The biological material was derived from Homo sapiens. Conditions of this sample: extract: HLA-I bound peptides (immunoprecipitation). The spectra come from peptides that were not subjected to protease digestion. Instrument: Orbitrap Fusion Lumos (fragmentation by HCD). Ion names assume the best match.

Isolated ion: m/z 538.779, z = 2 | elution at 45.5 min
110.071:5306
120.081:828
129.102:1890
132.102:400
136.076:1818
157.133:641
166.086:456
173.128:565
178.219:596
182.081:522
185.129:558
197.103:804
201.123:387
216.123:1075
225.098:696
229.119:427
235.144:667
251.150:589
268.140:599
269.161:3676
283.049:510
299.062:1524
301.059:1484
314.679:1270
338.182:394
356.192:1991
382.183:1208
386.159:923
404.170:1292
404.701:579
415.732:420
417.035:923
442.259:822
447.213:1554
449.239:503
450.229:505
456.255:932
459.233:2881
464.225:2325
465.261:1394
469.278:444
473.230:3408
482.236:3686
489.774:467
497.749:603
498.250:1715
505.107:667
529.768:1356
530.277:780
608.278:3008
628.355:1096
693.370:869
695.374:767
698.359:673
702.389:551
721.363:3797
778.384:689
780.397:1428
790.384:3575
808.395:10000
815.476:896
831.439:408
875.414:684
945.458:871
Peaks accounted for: 132.102 y1+ +L; 269.161 y2+ +H; 356.192 y3+ +S; 469.278 y4+ +I; 235.144 y4++; 695.374 y6+ +PE; 268.140 b2+ +[Gln->pyro-Glu]-QR; 382.183 b3+ +N; 608.278 b5+ +PE; 721.363 b6+ +I; 808.395 b7+ +S; 404.701 b7++; 945.458 b8+ +H; 473.230 b8++; 251.150 y2-H2O+; 338.182 y3-H2O+; 790.384 b7-H2O+; 464.225 b8-H2O++; 693.370 a6+; 780.397 a7+; 529.768 precursor-H2O++; 173.128 int IS-CO; 197.103 int SH-CO; 201.123 int IS; 225.098 int SH; 110.071 immonium H
Sequences that fit:
#1 [Gln->pyro-Glu]-QRNPEISHL (very high)
Formula: C46H73N15O15; Theoretical neutral mass: 1075.5411 Da; Matched intensity: 56%; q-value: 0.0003; Protein match: Ubiquilin-2 (UBQLN2, Q9UHD9); Protein positions: 216-224; Order not shown by the fragments: Q1-R2, P4-E5